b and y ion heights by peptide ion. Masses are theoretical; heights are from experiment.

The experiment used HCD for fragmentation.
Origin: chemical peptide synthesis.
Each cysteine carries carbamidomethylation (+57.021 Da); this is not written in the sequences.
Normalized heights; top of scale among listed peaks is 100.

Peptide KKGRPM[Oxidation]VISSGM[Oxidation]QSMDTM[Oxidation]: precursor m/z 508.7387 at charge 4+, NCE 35
129.102, int 31 "b2++"
166.053, int 64 "y1"
257.197, int 2 "b2"
267.101, int 16 "y2"
357.708, int 1 "b6++"
382.128, int 6 "y3"
407.242, int 6 "b7++"
435.565, int 2 "b12+++"
463.784, int 9 "b8++"
507.300, int 5 "b9++"
550.816, int 8 "b10++"
579.327, int 100 "b11++"
600.200, int 2 "y5"
652.844, int 8 "b12++"
716.874, int 2 "b13++"
760.390, int 2 "b14++"
883.423, int 2 "b16++"
926.560, int 2 "b8"
1157.646, int 1 "b11"

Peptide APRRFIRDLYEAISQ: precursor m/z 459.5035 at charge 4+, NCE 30
147.076, int 34 "y1"
234.108, int 25 "y2"
241.153, int 1 "b4++"
338.198, int 5 "b8+++"
375.893, int 2 "b9+++"
430.247, int 4 "b10+++"
449.280, int 4 "b7++"
473.261, int 57 "b11+++"
496.941, int 100 "b12+++"
506.794, int 8 "b8++"
534.635, int 20 "b13+++"
563.336, int 4 "b9++"
563.646, int 21 "b14+++"
644.867, int 2 "b10++"
709.389, int 31 "b11++"
744.907, int 82 "b12++"
801.449, int 7 "b13++"

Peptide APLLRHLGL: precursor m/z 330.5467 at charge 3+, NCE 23
132.102, int 9 "y1"
169.097, int 3 "b2"
189.123, int 9 "y2"
302.207, int 4 "y3"
344.716, int 5 "b6++"
354.729, int 5 "y6++"
411.271, int 31 "y7++"
429.769, int 4 "b8++"
439.266, int 2 "y4"
459.798, int 100 "y8++"
595.367, int 8 "y5"
688.425, int 3 "b6"
708.452, int 26 "y6"
821.536, int 13 "y7"

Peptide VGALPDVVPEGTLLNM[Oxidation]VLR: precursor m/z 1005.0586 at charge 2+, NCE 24
157.097, int 1 "b2"
175.119, int 1 "y1"
228.134, int 18 "b3"
288.203, int 1 "y2"
341.218, int 10 "b4"
387.271, int 1 "y3"
438.271, int 1 "b5"
553.298, int 5 "b6"
629.845, int 4 "y11++"
648.350, int 3 "y5"
652.366, int 16 "b7"
679.379, int 2 "y12++"
751.435, int 31 "b8"
761.434, int 2 "y6"
834.953, int 46 "y15++"
874.518, int 1 "y7"
891.495, int 4 "y16++"
975.566, int 2 "y8"
1032.587, int 4 "y9"
1135.599, int 1 "b12"
1161.630, int 1 "y10"
1258.682, int 100 "y11"
1357.751, int 20 "y12"
1456.819, int 4 "y13"
1475.810, int 1 "b15"
1571.846, int 3 "y14"
1668.899, int 26 "y15"

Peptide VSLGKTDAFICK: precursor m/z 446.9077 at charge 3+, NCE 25
147.113, int 2 "y1"
187.108, int 12 "b2"
284.152, int 1 "y4++"
307.143, int 10 "y2"
351.195, int 1 "b7++"
420.228, int 5 "y3"
491.755, int 5 "y8++"
520.266, int 26 "y9++"
567.296, int 4 "y4"
576.808, int 52 "y10++"
620.324, int 100 "y11++"
638.333, int 5 "y5"
753.360, int 4 "y6"
772.420, int 1 "b8"
854.408, int 14 "y7"
919.488, int 1 "b9"
982.503, int 1 "y8"
1039.524, int 5 "y9"

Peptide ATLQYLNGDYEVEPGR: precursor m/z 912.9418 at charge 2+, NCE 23
173.092, int 3 "b2"
175.119, int 3 "y1"
232.140, int 3 "y2"
286.176, int 2 "b3"
329.193, int 100 "y3"
414.235, int 19 "b4"
458.236, int 53 "y4"
557.304, int 15 "y5"
568.254, int 1 "y10++"
577.298, int 21 "b5"
686.347, int 13 "y6"
690.382, int 17 "b6"
706.328, int 4 "y12++"
770.357, int 18 "y13++"
804.425, int 9 "b7"
826.899, int 15 "y14++"
849.410, int 13 "y7"
861.446, int 3 "b8"
877.423, int 1 "y15++"
964.437, int 8 "y8"
976.473, int 6 "b9"
1021.458, int 40 "y9"
1135.501, int 66 "y10"
1139.537, int 4 "b10"
1248.585, int 49 "y11"
1268.579, int 7 "b11"
1367.648, int 14 "b12"
1411.649, int 43 "y12"
1496.690, int 20 "b13"
1539.707, int 6 "y13"
1593.743, int 1 "b14"
1652.792, int 1 "y14"

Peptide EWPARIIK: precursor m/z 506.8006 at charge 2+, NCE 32
147.113, int 11 "y1"
260.197, int 2 "y2"
316.129, int 5 "b2"
349.240, int 38 "y6++"
373.281, int 1 "y3"
377.206, int 1 "b6++"
442.279, int 4 "y7++"
529.382, int 1 "y4"
600.419, int 5 "y5"
640.320, int 1 "b5"
697.472, int 100 "y6"
753.404, int 2 "b6"
866.488, int 7 "b7"
883.551, int 1 "y7"

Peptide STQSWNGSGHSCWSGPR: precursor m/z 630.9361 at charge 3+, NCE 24
189.087, int 19 "b2"
317.146, int 4 "b3"
329.193, int 1 "y3"
404.178, int 10 "b4"
416.225, int 3 "y4"
493.717, int 1 "y8++"
522.227, int 5 "y9++"
565.743, int 5 "y10++"
590.257, int 3 "b5"
594.254, int 24 "y11++"
651.276, int 41 "y12++"
704.300, int 4 "b6"
744.315, int 39 "y13++"
762.335, int 2 "y6"
787.831, int 100 "y14++"
849.367, int 4 "y7"
851.861, int 52 "y15++"
1043.448, int 1 "y9"